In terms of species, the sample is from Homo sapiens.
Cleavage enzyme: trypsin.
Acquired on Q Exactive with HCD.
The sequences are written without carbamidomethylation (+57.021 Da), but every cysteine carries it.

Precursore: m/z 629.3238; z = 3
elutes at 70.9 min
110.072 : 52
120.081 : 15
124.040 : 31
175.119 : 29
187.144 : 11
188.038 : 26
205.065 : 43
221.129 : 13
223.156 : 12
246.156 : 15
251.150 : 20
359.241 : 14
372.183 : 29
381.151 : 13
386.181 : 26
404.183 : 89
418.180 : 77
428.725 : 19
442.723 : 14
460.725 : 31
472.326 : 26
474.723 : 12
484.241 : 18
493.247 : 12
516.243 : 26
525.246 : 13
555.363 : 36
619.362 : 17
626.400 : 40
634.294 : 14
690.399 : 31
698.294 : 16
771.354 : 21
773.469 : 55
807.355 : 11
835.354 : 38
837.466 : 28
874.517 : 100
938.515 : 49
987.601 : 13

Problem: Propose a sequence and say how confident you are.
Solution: {"GM[+15.9949]LHQDHITFAM[+15.9949]LLAR": "90%"}

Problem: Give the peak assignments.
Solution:
- 874.517: y8-CH4SO
- 418.180: b7^2
- 773.469: y7-CH4SO
- 110.072: imm(H)
- 938.515: y8
- 205.065: b2
- 626.400: y6-CH4SO
- 835.354: b7
- 555.363: y5-CH4SO
- 690.399: y6
- 175.119: y1
- 837.466: y7
- 472.326: y4
- 516.243: b9-H2O^2
- 771.354: b7-CH4SO
- 251.150: internal-LH
- 619.362: y5
- 698.294: b6
- 120.081: imm(F)
- 246.156: y2
- 634.294: b11^2
- 359.241: y3
- 525.246: b9^2
- 381.151: internal-HQD
- 987.601: y9-CH4SO
- 474.723: b8^2
- 223.156: internal-LH-CO
- 807.355: a7

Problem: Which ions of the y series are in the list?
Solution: y1, y2, y3, y4, y5, y6, y7 and y8.